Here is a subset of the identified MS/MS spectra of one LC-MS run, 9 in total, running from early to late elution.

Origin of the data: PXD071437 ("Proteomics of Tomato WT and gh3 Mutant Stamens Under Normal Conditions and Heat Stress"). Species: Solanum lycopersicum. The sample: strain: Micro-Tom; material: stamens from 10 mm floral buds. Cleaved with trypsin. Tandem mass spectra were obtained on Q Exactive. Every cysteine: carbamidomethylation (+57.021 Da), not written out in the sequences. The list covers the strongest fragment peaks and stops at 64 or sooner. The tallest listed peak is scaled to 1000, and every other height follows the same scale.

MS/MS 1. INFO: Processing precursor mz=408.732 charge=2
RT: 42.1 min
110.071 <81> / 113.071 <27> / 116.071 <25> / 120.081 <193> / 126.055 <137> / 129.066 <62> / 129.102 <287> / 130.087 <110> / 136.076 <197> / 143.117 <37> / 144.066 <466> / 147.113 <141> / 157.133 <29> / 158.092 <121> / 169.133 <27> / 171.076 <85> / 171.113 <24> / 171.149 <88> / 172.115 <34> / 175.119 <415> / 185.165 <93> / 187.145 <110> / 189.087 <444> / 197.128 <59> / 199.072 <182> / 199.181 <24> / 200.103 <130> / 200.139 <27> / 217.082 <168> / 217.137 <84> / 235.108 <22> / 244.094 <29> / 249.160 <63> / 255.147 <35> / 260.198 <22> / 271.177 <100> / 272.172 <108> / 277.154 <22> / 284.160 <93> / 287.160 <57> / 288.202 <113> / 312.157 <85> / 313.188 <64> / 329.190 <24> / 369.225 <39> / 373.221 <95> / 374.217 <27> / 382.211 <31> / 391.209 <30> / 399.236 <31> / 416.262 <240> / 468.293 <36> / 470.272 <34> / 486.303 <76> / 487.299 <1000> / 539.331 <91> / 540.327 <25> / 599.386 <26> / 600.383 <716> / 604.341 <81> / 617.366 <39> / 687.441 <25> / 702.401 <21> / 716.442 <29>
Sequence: DTLAQLR
Confidence in the match: probable
Runners-up: DTIAQLR, unlikely
Leucine and isoleucine cannot be told apart here.
Elemental formula: C34H61N11O12
Backbone bonds with an ion: 5 of 6
Stretches of unproven order: D1-T2
Fragment assignments (best match): 158.092 (y1-NH3), 175.119 (y1), 189.087 (a2), 199.072 (b2-H2O), 200.103 (int. AQ), 217.082 (b2), 271.177 (y2-NH3), 288.202 (y2), 312.157 (b3-H2O), 313.188 (int. LAQ), 399.236 (y3-NH3), 416.262 (y3), 470.272 (y4-NH3), 487.299 (y4), 600.383 (y5)

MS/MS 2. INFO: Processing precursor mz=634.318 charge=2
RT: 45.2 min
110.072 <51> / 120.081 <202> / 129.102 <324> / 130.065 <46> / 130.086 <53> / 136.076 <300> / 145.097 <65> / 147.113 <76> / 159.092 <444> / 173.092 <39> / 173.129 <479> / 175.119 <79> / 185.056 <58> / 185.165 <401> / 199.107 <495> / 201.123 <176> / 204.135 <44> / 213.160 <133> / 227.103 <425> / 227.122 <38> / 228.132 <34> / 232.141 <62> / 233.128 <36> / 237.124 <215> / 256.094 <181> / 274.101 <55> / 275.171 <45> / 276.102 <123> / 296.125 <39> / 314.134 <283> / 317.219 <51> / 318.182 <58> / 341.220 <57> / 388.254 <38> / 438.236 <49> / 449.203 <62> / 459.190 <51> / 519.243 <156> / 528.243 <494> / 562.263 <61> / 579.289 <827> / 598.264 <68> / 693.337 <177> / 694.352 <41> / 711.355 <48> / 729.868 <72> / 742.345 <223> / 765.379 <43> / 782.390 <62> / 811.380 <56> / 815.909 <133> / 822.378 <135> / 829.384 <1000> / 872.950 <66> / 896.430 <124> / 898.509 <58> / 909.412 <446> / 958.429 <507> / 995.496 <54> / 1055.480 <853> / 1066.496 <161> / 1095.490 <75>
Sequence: IVPESYPYGSR
Confidence in the match: confident
Elemental formula: C58H86N14O18
Backbone bonds with an ion: 6 of 10
Stretches of unproven order: I1-V2, P7-S10
Fragment assignments: 136.076 (Imm-Y), 175.119 (y1), 185.165 (a2), 199.107 (int. PE-CO), 213.160 (b2), 227.103 (int. PE), 296.125 (int. PES-H2O), 314.134 (int. PES), 519.243 (y9-H2O++), 528.243 (y9++), 562.263 (y5-NH3), 579.289 (y5), 742.345 (y6), 811.380 (y7-H2O), 829.384 (y7), 958.429 (y8), 1055.480 (y9)

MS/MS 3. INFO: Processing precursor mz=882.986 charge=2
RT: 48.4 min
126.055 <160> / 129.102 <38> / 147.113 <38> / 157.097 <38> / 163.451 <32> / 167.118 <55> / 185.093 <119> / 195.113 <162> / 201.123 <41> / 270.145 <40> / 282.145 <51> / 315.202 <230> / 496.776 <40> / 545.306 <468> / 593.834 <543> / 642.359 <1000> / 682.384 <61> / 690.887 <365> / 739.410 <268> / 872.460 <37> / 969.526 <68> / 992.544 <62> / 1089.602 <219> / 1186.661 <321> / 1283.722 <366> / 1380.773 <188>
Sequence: SISPPPPPPAAAPAAGAPAK
Confidence in the match: confident
Elemental formula: C81H129N21O23
Backbone bonds with an ion: 10 of 19
Stretches of unproven order: S1-I2, P9-A12, P13-A17, P18-A19
Fragment assignments: 129.102 (y1-H2O), 147.113 (y1), 157.097 (int. SP-CO), 167.118 (int. PP-CO), 185.093 (int. SP), 195.113 (int. PP), 201.123 (b2), 270.145 (b3-H2O), 282.145 (int. SPP), 315.202 (y3), 496.776 (y12++), 545.306 (y13++), 593.834 (y14++), 642.359 (y15++), 682.384 (y8), 690.887 (y16++), 739.410 (y17++), 992.544 (y12), 1089.602 (y13), 1186.661 (y14), 1283.722 (y15), 1380.773 (y16)

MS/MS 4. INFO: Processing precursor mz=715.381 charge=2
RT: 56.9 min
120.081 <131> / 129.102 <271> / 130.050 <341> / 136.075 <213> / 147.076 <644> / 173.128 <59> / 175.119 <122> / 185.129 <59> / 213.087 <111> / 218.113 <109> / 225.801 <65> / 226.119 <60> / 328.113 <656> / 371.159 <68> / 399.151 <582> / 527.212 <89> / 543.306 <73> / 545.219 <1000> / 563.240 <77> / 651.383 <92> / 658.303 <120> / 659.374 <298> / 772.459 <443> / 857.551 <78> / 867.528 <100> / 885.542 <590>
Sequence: KTSGSVVLIPDDAQ
Confidence in the match: probable
Elemental formula: C61H104N16O23
Backbone bonds with an ion: 5 of 13
Stretches of unproven order: K1-V7, P10-D12
Fragment assignments: 130.050 (y1-NH3), 147.076 (y1), 213.087 (int. PD), 218.113 (y2), 328.113 (int. PDD), 399.151 (int. PDDA), 527.212 (y5-H2O), 545.219 (y5), 658.303 (y6), 659.374 (b7), 772.459 (b8), 857.551 (a9), 867.528 (b9-H2O), 885.542 (b9)

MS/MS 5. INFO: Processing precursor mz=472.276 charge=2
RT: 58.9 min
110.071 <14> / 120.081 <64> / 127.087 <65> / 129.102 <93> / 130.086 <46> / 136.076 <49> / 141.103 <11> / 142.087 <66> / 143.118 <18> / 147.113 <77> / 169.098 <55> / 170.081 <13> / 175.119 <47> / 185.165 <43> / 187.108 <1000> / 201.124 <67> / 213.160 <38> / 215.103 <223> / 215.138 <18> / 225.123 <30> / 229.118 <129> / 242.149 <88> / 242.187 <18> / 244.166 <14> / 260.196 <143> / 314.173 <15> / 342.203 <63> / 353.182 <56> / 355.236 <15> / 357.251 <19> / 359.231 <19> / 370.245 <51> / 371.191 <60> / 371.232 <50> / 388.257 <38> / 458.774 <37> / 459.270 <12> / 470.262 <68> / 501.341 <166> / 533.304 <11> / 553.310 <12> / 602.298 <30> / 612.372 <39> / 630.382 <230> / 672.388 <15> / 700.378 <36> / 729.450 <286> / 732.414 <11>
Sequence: DVVELQLK
Confidence in the match: confident
Elemental formula: C42H74N10O14
Backbone bonds with an ion: 6 of 7
Stretches of unproven order: D1-V2
Fragment assignments: 129.102 (y1-H2O), 130.086 (y1-NH3), 147.113 (y1), 187.108 (a2), 201.124 (int. VE-CO), 215.103 (b2), 229.118 (int. VE), 242.149 (int. LQ), 242.187 (y2-H2O), 260.196 (y2), 314.173 (b3), 342.203 (int. VEL), 353.182 (int. ELQ-H2O), 355.236 (int. LQL), 370.245 (y3-H2O), 371.191 (int. ELQ), 371.232 (y3-NH3), 388.257 (y3), 470.262 (int. VELQ), 501.341 (y4), 612.372 (y5-H2O), 630.382 (y5), 729.450 (y6)

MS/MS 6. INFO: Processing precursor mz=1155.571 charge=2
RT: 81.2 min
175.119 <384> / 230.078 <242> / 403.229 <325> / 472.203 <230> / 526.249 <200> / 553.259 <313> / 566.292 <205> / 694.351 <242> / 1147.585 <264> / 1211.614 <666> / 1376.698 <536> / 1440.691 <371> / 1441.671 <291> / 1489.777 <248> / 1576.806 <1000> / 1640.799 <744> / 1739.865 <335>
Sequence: ELDNVVSLNDGTM(ox)VLQYEVR
Confidence in the match: probable
Elemental formula: C98H160N26O36S
Backbone bonds with an ion: 9 of 19
Stretches of unproven order: E1-N4, S7-L8, N9-D10, G11-L15, E18-V19
Fragment assignments: 175.119 (y1), 230.078 (int. DN), 403.229 (y3), 472.203 (b4), 553.259 (b5-H2O), 566.292 (y4), 694.351 (y5), 1211.614 (y10), 1440.691 (y12), 1576.806 (y14-CH4SO), 1640.799 (y14), 1739.865 (y15)

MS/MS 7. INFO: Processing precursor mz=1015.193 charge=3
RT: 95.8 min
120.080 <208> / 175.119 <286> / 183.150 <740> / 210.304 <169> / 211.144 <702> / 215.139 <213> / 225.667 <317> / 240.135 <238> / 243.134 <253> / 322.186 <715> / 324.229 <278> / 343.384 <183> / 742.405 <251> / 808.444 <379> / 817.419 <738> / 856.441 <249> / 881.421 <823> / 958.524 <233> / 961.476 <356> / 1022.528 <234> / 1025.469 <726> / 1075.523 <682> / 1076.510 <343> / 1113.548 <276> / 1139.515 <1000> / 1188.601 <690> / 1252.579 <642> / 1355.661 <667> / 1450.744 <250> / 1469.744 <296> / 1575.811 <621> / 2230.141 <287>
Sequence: EIIEKENPSISDIPILLNGSPVTM(ox)DFR
Confidence in the match: probable
Elemental formula: C134H219N33O45S
Backbone bonds with an ion: 11 of 26
Stretches of unproven order: E1-I2, I3-E6, P8-D12, P14-L16, G19-S20, P21-D25
Fragment assignments: 120.080 (Imm-F), 175.119 (y1), 183.150 (int. IP-CO), 211.144 (int. IP), 215.139 (a2), 243.134 (b2), 322.186 (y2), 324.229 (int. IPI), 742.405 (b6), 817.419 (y7-CH4SO), 856.441 (b7), 881.421 (y7), 961.476 (y9-CH4SO), 1022.528 (b9-H2O), 1025.469 (y9), 1075.523 (y10-CH4SO), 1139.515 (y10), 1188.601 (y11-CH4SO), 1252.579 (y11), 1355.661 (b12), 1450.744 (b13-H2O), 1575.811 (y14)

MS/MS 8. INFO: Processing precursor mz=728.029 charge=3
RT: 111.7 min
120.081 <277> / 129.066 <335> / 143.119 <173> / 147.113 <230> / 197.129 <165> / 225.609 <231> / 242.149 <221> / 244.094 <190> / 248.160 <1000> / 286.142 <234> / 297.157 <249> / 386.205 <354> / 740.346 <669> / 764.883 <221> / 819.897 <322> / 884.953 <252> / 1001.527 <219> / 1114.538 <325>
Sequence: AGDGLIQLYHNFITDFETK
Confidence in the match: probable
Elemental formula: C100H148N24O31
Backbone bonds with an ion: 7 of 18
Stretches of unproven order: A1-G2, G4-L5, I6-H10, N11-I13, T14-E17
Fragment assignments: 120.081 (Imm-F), 129.066 (b2), 147.113 (y1), 242.149 (int. IQ), 244.094 (b3), 248.160 (y2), 286.142 (int. DGL), 740.346 (y6), 819.897 (y13-NH3++), 884.953 (y14++), 1114.538 (y9)

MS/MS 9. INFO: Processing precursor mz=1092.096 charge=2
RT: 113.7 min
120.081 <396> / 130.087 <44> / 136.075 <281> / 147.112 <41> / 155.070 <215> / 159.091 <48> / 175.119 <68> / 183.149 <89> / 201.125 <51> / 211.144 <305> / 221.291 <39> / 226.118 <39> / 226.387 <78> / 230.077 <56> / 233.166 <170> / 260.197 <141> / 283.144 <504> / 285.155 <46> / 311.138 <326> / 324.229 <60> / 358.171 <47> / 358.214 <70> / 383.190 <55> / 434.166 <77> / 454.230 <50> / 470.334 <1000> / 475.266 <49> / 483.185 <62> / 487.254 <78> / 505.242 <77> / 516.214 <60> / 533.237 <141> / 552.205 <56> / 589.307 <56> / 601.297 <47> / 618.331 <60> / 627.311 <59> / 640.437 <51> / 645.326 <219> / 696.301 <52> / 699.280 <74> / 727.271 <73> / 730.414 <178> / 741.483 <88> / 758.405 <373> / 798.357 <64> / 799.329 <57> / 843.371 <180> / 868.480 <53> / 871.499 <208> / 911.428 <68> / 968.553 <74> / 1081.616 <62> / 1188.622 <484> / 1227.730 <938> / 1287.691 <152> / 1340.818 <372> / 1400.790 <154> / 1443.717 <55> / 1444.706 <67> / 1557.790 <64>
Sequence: FYFGDNVLPLFETGIPLLK
Confidence in the match: probable
Elemental formula: C108H159N21O27
Backbone bonds with an ion: 8 of 18
Stretches of unproven order: F1-Y2, F3-V7, P9-E12, G14-I15, P16-L17
Fragment assignments: 120.081 (Imm-F), 130.087 (y1-NH3), 136.075 (Imm-Y), 147.112 (y1), 183.149 (int. LP-CO), 211.144 (int. LP), 230.077 (int. DN), 260.197 (y2), 283.144 (a2), 311.138 (b2), 324.229 (int. LPL), 358.214 (int. PLF), 434.166 (int. FGDN), 470.334 (y4), 483.185 (int. YFGD), 487.254 (int. PLFE), 640.437 (y6), 645.326 (int. PLFETG), 727.271 (b6-NH3), 741.483 (y7), 843.371 (b7), 1227.730 (y11), 1340.818 (y12)